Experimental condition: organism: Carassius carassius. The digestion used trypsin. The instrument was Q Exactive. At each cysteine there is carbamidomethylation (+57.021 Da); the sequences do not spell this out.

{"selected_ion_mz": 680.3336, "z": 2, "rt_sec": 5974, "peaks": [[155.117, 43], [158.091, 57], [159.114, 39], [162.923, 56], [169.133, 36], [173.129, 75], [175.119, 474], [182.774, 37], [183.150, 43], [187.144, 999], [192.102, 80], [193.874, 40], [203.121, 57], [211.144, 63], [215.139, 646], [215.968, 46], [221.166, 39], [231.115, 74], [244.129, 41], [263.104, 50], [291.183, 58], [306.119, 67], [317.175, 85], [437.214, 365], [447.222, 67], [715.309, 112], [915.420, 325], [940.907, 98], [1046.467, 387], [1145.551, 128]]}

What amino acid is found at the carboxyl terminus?
Arginine (R).

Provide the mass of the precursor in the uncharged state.
Neutral mass: 1358.653 Da; formula: (m/z − 1.00728) × 2.

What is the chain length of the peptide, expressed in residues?
11 amino acid residues.

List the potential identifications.
TLVMTVYDFDR
Match confidence: very strong, 99%

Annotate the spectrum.
y1 +R at 175.119, y3 +FD at 437.214, y5 +YD at 715.309, y7 +TV at 915.420, y8 +M at 1046.467, y9 +V at 1145.551, b2 +TL at 215.139, y1-NH3 at 158.091, a2 at 187.144, internal VM-CO at 203.121, internal VM at 231.115, internal DF at 263.104

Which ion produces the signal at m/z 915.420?
You are looking at y7 at m/z 915.420, which corresponds to the last 7 residues (TVYDFDR), charge 1+.

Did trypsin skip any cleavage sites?
No.

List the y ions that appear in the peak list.
y1, y3, y5, y7, y8 and y9.